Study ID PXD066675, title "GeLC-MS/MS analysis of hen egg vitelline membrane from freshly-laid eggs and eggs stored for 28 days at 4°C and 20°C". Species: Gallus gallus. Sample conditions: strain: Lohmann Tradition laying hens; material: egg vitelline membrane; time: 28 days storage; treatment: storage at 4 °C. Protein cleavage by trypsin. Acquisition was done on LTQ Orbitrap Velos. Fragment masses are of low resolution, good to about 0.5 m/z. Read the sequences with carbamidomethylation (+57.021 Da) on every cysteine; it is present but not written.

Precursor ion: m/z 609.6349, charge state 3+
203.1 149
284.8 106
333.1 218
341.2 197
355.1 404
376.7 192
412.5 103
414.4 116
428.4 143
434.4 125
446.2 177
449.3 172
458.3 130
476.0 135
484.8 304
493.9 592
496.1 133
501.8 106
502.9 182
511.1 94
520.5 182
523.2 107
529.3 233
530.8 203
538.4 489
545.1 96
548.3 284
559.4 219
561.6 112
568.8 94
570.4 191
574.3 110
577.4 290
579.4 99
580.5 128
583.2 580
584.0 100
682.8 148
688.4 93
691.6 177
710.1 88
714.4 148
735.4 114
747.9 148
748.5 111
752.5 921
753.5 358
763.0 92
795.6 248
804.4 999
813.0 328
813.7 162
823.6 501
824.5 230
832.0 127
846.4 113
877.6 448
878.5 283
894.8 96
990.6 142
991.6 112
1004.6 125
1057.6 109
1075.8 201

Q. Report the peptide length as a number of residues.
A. Number of residues: 18.

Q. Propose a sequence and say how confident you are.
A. TTSGVIEGTSAAFGNTWK (prob. 0.99)

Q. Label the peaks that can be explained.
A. 752.5 [y6], 493.9 [b11-H2O++], 823.6 [y7], 538.4 [b12++], 753.5 [y6 iso1], 813.0 [y16++], 548.3 [y4], 824.5 [y7 iso1], 559.4 [b6], 333.1 [y2], 1075.8 [b12], 570.4 [y11++], 502.9 [b11++], 691.6 [y13++], 446.2 [b5], 203.1 [b2], 747.9 [b16++], 428.4 [b5-H2O], 1004.6 [b11], 434.4 [y3], 735.4 [y6-NH3], 846.4 [b9], 688.4 [b7]

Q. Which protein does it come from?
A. VWFD domain-containing protein (MUC5ACL, A0A8V0ZTK4), residues 535 to 552.

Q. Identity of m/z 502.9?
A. The peak at m/z 502.9 is the ion b11++, which here means the first 11 residues (TTSGVIEGTSA), charge 2+.

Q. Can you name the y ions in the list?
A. y2, y3, y4, y6, y7, y11, y13 and y16.

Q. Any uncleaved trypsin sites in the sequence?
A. The peptide contains none.